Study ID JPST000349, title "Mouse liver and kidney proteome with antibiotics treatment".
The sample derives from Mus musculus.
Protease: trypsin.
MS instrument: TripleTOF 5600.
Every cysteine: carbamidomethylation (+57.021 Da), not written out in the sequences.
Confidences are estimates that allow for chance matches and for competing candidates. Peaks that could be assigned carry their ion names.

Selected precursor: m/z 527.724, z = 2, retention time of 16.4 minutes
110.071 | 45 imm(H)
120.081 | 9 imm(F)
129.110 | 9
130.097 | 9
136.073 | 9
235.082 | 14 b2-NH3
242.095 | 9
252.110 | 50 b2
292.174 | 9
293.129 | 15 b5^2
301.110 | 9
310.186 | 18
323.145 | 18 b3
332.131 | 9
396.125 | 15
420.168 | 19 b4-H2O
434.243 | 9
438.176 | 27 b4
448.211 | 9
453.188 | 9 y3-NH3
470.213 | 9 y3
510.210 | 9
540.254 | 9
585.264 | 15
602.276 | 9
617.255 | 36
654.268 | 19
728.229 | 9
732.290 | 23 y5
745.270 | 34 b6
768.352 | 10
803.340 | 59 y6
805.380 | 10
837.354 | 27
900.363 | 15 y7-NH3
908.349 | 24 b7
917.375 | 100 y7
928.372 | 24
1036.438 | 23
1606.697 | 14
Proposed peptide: HNADFCYK - 99%
Explained intensity: 59%
Protein: Sorbitol dehydrogenase (Sord, Q64442)
Species: Mus musculus
Precursor neutral mass: 1053.433 Da